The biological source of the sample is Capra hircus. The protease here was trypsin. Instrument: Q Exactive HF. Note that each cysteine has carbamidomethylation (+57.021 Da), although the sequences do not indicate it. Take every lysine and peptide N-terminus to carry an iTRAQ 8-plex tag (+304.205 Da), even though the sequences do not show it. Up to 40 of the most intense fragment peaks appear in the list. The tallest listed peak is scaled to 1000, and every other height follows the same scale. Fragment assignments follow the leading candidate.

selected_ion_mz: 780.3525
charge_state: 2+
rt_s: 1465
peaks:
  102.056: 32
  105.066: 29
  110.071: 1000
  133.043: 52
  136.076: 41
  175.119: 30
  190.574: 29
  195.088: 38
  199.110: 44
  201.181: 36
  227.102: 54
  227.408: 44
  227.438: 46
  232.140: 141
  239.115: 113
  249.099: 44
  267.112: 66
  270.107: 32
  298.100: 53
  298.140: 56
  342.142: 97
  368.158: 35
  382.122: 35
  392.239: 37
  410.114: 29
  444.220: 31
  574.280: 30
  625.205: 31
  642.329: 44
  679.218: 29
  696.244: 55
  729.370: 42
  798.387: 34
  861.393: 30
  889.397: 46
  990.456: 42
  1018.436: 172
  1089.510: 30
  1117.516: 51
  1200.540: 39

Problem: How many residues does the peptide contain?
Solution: A total of 11 residues.

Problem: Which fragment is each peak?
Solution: 342.142 (y3) | 392.239 (b1) | 642.329 (b3) | 729.370 (b4) | 889.397 (b5) | 1018.436 (b6) | 1117.516 (b7) | 1200.540 (b8-H2O) | 1089.510 (a7) | 102.056 (Imm-E) | 110.071 (Imm-H) | 133.043 (Imm-C(cam)) | 136.076 (Imm-Y)

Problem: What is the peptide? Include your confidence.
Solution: SSYSCEVTHEG, 99%

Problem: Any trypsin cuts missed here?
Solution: None.

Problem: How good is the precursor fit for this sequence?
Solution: Error +1.8 ppm vs. calculated m/z 780.3511.